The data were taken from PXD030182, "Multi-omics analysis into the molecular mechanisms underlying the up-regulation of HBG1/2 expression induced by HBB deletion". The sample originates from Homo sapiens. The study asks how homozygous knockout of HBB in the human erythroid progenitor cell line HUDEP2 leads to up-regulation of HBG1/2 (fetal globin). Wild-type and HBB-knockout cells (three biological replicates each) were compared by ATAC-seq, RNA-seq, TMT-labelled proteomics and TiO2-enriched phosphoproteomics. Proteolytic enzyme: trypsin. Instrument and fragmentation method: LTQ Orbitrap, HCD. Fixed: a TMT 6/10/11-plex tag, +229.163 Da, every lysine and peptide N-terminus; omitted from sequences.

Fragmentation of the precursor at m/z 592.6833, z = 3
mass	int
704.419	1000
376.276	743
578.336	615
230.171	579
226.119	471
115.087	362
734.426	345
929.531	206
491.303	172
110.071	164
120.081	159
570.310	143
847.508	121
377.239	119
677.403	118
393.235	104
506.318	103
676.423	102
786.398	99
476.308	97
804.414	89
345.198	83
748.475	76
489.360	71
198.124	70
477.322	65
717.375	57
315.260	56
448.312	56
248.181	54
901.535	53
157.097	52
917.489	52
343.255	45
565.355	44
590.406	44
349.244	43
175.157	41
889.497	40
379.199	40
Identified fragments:
m/z 376.276: y1
m/z 491.303: y2
m/z 578.336: y3
m/z 677.403: y4
m/z 734.426: y5
m/z 847.508: y6
m/z 377.239: b1
m/z 476.308: b2
m/z 704.419: b4
m/z 929.531: b6
m/z 349.244: a1
m/z 448.312: a2
m/z 676.423: a4
m/z 901.535: a6
m/z 157.097: int(GV)
m/z 198.124: int(PQ-28)
m/z 226.119: int(PQ)
m/z 120.081: F immonium
m/z 230.171: cleaved tag
Shortlist:
#1 FVDIPQLGVSDK | 99%
Modified residues: only the fixed ones
Intensity explained: 74%
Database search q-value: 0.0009
Protein: Cordon-bleu protein-like 1 (COBLL1, Q53SF7)
Position in protein: 1030-1041
Protein's organism: Homo sapiens
Precursor neutral mass: 1775.028 Da
Order not fixed by the main ion series: D3-I4, P5-Q6